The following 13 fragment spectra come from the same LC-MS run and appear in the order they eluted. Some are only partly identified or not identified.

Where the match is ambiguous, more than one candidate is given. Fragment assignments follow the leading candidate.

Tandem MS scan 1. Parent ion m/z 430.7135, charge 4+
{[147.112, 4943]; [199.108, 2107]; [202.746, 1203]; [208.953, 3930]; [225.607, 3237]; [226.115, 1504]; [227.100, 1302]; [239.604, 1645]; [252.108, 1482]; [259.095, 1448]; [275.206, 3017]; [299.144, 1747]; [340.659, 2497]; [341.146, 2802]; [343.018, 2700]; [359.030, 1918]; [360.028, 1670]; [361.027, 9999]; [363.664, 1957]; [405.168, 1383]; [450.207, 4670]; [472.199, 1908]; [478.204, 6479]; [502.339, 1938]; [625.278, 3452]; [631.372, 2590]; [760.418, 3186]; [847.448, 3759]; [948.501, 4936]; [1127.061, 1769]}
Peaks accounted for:
147.112,y_1
275.206,y_2
502.339,y_4
631.372,y_5
760.418,y_6
847.448,y_7
948.501,y_8
625.278,b_5
472.199,b_8-NH3++
341.146,internal PEN
478.204,internal PENH
Match: FPENHFTSEENLKK
Match probability: 0.99
Elemental formula: C77H114N20O25; Precursor error: -0.9 ppm; Share of listed intensity explained: 45%; Protein's organism: Saccharomyces cerevisiae

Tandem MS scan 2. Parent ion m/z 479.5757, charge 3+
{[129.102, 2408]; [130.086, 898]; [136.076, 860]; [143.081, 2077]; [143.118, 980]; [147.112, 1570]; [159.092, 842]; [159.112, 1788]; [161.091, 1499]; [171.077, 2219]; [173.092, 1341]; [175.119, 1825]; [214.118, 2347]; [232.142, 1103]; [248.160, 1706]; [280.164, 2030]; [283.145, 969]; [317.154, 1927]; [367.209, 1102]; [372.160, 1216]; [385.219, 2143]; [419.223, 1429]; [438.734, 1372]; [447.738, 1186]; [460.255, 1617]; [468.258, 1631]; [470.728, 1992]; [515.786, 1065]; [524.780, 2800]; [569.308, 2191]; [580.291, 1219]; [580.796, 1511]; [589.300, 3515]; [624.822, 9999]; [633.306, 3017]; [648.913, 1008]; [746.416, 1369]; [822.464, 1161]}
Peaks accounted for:
175.119,y_1
460.255,y_7++
524.780,y_8++
589.300,y_9++
624.822,y_10++
580.291,y_9-H2O++
171.077,b_2-H2O
161.091,a_2
580.796,y_9-H2O++ iso1
Match: STAEEQEAFLRR
Match probability: 0.90
Elemental formula: C60H97N19O22; Precursor error: -0.2 ppm; Share of listed intensity explained: 37%; Protein's organism: Saccharomyces cerevisiae

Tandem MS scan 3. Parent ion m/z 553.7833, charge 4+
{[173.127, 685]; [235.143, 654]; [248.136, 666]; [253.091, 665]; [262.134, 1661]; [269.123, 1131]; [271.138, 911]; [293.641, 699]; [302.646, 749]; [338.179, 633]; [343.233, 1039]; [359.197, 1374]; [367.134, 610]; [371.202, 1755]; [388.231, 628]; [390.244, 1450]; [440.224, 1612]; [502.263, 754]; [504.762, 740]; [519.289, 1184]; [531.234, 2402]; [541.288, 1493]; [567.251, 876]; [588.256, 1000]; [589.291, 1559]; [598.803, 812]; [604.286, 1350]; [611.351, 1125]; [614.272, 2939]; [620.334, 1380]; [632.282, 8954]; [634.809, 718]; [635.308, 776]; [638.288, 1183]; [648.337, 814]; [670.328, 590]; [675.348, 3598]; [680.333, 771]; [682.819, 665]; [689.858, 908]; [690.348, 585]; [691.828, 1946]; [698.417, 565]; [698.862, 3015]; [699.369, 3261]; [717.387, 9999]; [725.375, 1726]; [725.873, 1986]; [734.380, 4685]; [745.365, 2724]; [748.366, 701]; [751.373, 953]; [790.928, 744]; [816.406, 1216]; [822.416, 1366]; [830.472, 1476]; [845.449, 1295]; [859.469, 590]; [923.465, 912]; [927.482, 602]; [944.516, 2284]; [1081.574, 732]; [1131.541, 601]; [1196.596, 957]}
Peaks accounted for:
390.244,y_3
519.289,y_4
620.334,y_5
717.387,y_6
359.197,y_6++
830.472,y_7
944.516,y_8
1081.574,y_9
541.288,y_9++
1196.596,y_10
598.803,y_10++
648.337,y_11++
698.862,y_12++
734.380,y_13++
790.928,y_14++
371.202,b_3
531.234,b_4
632.282,b_5
745.365,b_6
816.406,b_7
1131.541,b_10
634.809,b_11++
691.828,b_12++
748.366,b_13++
502.263,y_4-NH3
699.369,y_6-H2O
927.482,y_8-NH3
689.858,y_12-H2O++
690.348,y_12-NH3++
725.375,y_13-H2O++
725.873,y_13-NH3++
614.272,b_5-H2O
682.819,b_12-H2O++
604.286,a_5
253.091,internal DH
367.134,internal DHN
635.308,b_11++ iso1
Match: RVDC(+57.02)TLATVDHNIPTESRK
Match probability: 0.99
Elemental formula: C91H154N30O32S; Precursor error: -1.1 ppm; Share of listed intensity explained: 71%; Protein's organism: Saccharomyces cerevisiae

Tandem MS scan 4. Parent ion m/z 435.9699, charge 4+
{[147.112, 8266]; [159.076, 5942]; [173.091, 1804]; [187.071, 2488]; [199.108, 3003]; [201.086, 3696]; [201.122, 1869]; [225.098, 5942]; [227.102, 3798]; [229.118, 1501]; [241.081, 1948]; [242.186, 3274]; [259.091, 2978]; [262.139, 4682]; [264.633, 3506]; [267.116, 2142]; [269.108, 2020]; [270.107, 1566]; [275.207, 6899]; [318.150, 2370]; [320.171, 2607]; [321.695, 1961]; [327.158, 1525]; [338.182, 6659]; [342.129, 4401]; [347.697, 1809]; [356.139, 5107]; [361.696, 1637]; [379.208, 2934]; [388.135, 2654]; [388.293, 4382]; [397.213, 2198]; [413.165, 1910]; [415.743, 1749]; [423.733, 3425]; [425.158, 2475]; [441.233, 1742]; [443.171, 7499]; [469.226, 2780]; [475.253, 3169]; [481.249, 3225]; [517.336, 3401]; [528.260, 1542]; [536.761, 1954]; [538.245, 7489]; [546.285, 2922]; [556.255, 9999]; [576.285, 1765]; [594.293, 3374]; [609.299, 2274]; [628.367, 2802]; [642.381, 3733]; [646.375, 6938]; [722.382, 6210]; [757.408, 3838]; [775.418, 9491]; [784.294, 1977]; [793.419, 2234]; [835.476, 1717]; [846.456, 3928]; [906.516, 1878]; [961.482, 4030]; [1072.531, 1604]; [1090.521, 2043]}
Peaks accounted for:
147.112,y_1
262.139,y_2
475.253,y_4
546.285,y_5
609.299,b_5
722.382,b_6
361.696,b_6++
835.476,b_7
906.516,b_8
Match: KHVDELLAEC(+57.02)ANVDK
Match probability: 0.90
Elemental formula: C73H121N21O26S; Precursor error: -0.4 ppm; Share of listed intensity explained: 15%; Protein's organism: Saccharomyces cerevisiae

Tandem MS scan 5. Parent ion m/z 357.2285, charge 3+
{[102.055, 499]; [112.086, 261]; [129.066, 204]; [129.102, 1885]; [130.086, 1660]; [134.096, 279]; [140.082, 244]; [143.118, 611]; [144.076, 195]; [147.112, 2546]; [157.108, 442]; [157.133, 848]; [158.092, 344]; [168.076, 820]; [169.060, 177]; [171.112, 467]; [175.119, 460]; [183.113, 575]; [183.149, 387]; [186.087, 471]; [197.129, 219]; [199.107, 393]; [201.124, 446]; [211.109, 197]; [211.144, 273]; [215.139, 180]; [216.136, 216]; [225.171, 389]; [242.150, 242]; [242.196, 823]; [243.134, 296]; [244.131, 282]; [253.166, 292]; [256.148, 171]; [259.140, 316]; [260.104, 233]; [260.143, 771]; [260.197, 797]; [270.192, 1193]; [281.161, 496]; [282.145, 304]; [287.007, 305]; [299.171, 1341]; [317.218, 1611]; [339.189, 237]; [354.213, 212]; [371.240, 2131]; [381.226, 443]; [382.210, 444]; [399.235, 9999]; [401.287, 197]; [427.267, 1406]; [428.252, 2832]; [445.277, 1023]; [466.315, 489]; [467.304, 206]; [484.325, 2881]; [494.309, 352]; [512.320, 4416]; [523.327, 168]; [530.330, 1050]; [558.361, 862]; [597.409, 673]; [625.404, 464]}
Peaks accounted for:
147.112,y_1
260.197,y_2
317.218,y_3
445.277,y_4
558.361,y_5
270.192,b_2
399.235,b_3
512.320,b_4
625.404,b_5
129.102,y_1-H2O
130.086,y_1-NH3
427.267,y_4-H2O
428.252,y_4-NH3
253.166,b_2-NH3
381.226,b_3-H2O
382.210,b_3-NH3
494.309,b_4-H2O
242.196,a_2
371.240,a_3
484.325,a_4
597.409,a_5
143.118,internal GL-CO
158.092,internal QG-CO
171.112,internal GL
186.087,internal QG
215.139,internal IE-CO
242.150,internal IQ
243.134,internal IE
299.171,internal IQG
102.055,immonium E
112.086,immonium R-NH3
Match: RIEIIQGLK
Match probability: 0.99
Elemental formula: C48H88N14O13; Precursor error: -1.7 ppm; Share of listed intensity explained: 78%; Protein's organism: Saccharomyces cerevisiae

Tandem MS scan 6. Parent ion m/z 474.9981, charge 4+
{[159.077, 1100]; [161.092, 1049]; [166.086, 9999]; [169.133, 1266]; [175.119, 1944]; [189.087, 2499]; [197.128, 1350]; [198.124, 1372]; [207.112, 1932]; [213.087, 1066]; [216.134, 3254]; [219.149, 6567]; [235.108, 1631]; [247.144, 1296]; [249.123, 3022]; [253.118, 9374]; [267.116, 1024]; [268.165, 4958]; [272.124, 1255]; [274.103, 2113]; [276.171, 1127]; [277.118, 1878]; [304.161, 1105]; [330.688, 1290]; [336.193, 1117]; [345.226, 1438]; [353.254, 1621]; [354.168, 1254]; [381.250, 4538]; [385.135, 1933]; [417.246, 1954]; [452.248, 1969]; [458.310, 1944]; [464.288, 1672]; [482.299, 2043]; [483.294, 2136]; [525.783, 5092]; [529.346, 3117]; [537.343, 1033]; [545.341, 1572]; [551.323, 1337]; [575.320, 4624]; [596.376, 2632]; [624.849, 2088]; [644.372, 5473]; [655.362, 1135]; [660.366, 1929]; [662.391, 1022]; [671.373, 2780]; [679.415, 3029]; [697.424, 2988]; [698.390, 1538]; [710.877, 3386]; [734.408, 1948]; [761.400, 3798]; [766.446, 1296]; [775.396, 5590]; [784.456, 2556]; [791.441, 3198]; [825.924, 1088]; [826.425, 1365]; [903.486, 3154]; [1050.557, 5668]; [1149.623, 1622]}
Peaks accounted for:
175.119,y_1
304.161,y_2
417.246,y_3
545.341,y_4
660.366,y_5
330.688,y_5++
775.396,y_6
903.486,y_7
452.248,y_7++
1050.557,y_8
525.783,y_8++
1149.623,y_9
575.320,y_9++
624.849,y_10++
710.877,y_12++
761.400,y_13++
825.924,y_14++
247.144,b_2
219.149,a_2
272.124,internal GDV
274.103,internal TGD
826.425,y_14++ iso1
Match: VFETGDVVFKDDKLER
Match probability: 0.99
Elemental formula: C85H133N21O28; Precursor error: +0.2 ppm; Share of listed intensity explained: 37%; Protein's organism: Saccharomyces cerevisiae

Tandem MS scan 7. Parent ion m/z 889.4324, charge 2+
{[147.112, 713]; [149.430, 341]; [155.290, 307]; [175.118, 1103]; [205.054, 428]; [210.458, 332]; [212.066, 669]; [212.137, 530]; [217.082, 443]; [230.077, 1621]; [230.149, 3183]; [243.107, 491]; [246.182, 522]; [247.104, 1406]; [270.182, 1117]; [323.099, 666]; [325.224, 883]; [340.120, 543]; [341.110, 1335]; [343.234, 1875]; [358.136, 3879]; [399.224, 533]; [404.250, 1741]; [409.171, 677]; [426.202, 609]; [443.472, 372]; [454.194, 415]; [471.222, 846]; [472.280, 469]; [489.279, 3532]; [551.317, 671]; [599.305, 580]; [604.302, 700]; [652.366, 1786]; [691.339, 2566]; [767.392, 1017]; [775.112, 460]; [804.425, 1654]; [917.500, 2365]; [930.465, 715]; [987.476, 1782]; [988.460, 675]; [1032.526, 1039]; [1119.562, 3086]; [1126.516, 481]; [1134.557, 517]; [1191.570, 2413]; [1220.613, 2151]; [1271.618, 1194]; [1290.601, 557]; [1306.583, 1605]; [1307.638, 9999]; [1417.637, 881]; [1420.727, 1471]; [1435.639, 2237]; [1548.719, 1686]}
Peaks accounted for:
147.112,y_1
246.182,y_2
404.250,y_4
551.317,y_5
652.366,y_6
767.392,y_7
930.465,y_8
987.476,y_9
1134.557,y_10
1191.570,y_11
1306.583,y_12
1435.639,y_13
1548.719,y_14
230.149,b_2
343.234,b_3
472.280,b_4
1126.516,b_10
1417.637,y_13-H2O
212.137,b_2-H2O
325.224,b_3-H2O
Match: TKIEDGFGYDTFGTVK
Match probability: 0.99
Elemental formula: C81H120N18O27; Precursor error: -3.8 ppm; Share of listed intensity explained: 34%; Protein's organism: Saccharomyces cerevisiae

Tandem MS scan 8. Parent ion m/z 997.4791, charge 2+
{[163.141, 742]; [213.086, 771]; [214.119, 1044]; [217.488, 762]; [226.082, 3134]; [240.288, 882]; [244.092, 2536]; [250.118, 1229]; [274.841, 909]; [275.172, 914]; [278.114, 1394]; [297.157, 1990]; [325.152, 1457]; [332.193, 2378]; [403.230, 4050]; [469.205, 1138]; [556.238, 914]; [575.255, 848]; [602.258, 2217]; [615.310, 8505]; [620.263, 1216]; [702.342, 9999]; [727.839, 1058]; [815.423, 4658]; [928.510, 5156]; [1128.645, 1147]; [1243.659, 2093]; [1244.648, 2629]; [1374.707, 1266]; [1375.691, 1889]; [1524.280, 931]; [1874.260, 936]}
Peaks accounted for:
275.172,y_3
332.193,y_4
403.230,y_5
615.310,y_7
702.342,y_8
815.423,y_9
928.510,y_10
1128.645,y_12
1243.659,y_13
1374.707,y_14
244.092,b_2
620.263,b_5
226.082,b_2-H2O
325.152,b_3-H2O
602.258,b_5-H2O
213.086,internal PD
214.119,internal NV
250.118,internal NY-CO
278.114,internal NY
469.205,internal PDAGGA
Match: ENVNYMDSIIISPDAGGAK
Match probability: 0.99
Elemental formula: C85H136N22O31S; Precursor error: -1.3 ppm; Share of listed intensity explained: 80%; Protein's organism: Saccharomyces cerevisiae

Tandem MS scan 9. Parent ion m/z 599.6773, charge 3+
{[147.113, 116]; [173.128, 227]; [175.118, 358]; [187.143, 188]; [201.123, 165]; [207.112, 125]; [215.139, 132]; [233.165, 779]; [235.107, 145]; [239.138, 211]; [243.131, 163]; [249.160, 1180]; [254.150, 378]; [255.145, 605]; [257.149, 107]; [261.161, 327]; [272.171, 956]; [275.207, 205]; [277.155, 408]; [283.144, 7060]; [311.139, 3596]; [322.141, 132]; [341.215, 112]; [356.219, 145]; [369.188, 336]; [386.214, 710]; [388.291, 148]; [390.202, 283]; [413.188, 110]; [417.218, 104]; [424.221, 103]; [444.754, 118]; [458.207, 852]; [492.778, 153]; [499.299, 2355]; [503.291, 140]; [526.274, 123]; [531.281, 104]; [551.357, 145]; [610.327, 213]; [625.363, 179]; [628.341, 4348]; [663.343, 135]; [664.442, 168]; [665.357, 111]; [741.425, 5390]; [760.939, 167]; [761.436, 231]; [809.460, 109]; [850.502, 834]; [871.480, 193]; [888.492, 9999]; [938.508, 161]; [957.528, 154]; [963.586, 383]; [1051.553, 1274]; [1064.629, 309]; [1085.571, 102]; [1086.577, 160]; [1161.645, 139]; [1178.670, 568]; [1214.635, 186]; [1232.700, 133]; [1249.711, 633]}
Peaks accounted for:
147.113,y_1
275.207,y_2
388.291,y_3
551.357,y_4
664.442,y_5
850.502,y_7
963.586,y_8
1064.629,y_9
1178.670,y_10
1249.711,y_11
625.363,y_11++
760.939,y_14++
277.155,b_2
1161.645,y_10-NH3
1232.700,y_11-NH3
417.218,b_4-H2O
249.160,a_2
761.436,y_14++ iso1
Match: IYASIANTLGELYLKK
Match probability: 0.90
Elemental formula: C84H137N19O24; Precursor error: +0.9 ppm; Share of listed intensity explained: 12%; Protein's organism: Saccharomyces cerevisiae

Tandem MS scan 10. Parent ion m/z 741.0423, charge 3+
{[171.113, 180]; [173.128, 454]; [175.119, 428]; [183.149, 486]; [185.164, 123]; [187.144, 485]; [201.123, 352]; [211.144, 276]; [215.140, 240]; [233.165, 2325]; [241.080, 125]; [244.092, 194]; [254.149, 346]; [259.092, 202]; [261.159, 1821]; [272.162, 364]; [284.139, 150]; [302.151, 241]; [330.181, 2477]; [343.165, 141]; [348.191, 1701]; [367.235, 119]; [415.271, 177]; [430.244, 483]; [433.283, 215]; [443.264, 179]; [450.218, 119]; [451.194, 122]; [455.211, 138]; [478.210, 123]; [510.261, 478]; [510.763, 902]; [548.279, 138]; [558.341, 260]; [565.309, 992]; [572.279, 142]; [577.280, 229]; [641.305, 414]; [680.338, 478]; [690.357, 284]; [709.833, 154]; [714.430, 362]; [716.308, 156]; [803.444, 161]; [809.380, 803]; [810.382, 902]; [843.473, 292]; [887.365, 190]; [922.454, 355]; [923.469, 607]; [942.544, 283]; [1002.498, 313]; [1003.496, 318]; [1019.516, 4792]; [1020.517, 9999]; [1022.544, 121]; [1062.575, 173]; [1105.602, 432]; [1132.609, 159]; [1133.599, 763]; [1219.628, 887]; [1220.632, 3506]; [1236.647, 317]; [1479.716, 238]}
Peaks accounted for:
430.244,y_3
558.341,y_4
714.430,y_6
843.473,y_7
942.544,y_8
1105.602,y_9
1236.647,y_10
1479.716,y_12
171.113,b_2
272.162,b_3
1219.628,y_10-NH3
254.149,b_3-H2O
367.235,b_4-H2O
Match: GLTLEEVNEMYVEGVKPWK
Match probability: 0.90
Elemental formula: C101H157N23O31S; Precursor error: -3.9 ppm; Share of listed intensity explained: 10%; Protein's organism: Saccharomyces cerevisiae

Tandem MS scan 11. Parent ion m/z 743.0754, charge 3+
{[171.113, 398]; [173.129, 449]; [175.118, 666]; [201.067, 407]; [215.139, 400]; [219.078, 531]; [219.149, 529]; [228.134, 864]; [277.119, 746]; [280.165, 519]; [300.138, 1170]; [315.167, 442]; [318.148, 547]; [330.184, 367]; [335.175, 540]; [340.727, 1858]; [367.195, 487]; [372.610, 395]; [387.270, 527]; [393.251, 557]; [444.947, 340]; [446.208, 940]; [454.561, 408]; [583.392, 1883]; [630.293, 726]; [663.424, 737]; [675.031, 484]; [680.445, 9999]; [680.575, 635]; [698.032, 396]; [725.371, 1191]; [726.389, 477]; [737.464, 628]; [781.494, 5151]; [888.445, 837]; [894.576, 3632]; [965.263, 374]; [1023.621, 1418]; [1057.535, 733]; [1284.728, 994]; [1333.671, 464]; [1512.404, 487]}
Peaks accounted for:
175.118,y_1
228.134,b_2
781.494,b_8
Match: QVKAIAVAPGIVDTDM(+15.99)QVSIR
Match probability: 0.60

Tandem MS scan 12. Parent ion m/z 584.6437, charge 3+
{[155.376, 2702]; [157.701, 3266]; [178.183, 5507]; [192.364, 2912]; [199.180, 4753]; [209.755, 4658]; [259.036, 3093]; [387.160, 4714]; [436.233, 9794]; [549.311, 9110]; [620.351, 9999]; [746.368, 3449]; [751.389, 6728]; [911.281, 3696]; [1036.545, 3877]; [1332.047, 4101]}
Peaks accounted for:
436.233,y_3
549.311,y_4
620.351,y_5
751.389,y_6
199.180,a_2
Match: LLGFLPSSDAMAIFNR
Match probability: 0.90
Elemental formula: C80H126N20O22S; Precursor error: +0.9 ppm; Share of listed intensity explained: 49%; Protein's organism: Saccharomyces cerevisiae

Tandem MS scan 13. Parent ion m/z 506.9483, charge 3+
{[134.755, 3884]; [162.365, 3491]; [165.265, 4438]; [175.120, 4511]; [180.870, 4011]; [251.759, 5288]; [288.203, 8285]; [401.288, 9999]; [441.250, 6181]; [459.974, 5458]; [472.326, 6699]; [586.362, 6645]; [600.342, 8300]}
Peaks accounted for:
175.120,y_1
288.203,y_2
401.288,y_3
472.326,y_4
586.362,y_5
600.342,b_5
Match: EPFLLFDANAILR
Match probability: 0.99
Elemental formula: C72H111N17O19; Precursor error: -0.8 ppm; Share of listed intensity explained: 58%; Protein's organism: Saccharomyces cerevisiae

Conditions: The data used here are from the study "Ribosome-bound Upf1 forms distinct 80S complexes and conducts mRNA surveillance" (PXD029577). The biological source of the sample is Saccharomyces cerevisiae. The study asks when and how the nonsense-mediated mRNA decay factors Upf1, Upf2 and Upf3 associate with ribosomes in yeast. FLAG-tagged wild-type and mutant Upf proteins were immunopurified with their bound ribosomes, and the input and immunopurified ribosome fractions were analysed by mass spectrometry. Biological triplicates of each strain were measured in technical triplicate. Sample details: method: Orbitrap Fusion Lumos, C-terminal FLAG tag dataset. Digest: trypsin.